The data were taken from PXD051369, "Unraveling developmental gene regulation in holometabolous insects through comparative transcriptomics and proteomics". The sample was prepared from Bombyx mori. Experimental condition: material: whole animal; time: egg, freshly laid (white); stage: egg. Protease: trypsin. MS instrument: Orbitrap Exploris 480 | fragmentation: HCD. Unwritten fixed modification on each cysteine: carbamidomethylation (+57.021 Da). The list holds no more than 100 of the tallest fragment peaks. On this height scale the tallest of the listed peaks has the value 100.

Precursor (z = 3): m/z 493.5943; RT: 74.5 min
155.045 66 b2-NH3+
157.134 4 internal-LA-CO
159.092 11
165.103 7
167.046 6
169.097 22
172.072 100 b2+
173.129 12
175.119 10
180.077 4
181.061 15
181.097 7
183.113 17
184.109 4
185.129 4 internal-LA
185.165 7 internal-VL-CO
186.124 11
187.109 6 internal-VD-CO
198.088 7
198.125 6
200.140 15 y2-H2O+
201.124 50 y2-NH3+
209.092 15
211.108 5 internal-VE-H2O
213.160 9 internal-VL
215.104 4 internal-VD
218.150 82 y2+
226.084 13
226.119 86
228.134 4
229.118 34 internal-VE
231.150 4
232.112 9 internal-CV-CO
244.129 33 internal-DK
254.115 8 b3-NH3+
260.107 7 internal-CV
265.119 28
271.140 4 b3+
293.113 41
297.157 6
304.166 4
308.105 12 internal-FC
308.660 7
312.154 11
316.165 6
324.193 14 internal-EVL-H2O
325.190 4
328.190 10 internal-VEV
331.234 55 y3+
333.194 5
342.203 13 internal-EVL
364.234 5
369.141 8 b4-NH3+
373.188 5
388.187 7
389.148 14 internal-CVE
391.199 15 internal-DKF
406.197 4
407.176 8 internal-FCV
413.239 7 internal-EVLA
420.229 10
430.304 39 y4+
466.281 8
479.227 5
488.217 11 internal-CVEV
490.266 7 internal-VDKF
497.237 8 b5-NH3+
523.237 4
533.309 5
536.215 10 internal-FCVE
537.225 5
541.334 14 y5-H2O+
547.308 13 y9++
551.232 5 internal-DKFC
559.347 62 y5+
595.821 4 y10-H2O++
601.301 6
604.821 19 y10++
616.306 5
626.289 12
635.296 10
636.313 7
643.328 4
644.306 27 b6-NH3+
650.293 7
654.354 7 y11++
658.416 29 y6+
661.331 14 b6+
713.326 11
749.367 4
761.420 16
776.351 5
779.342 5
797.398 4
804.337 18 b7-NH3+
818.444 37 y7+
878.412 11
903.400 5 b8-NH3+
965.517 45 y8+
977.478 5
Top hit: GNVDKFCVEVLAK
P(correct): 99%
Other possibilities: n/a
Modified residues: only the fixed ones | Elemental formula: C65H107N17O20S | Calculated mass: 1477.7599 Da | Bonds covered: 10 of 12 | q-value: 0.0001 | Measured neutral mass: 1477.761 Da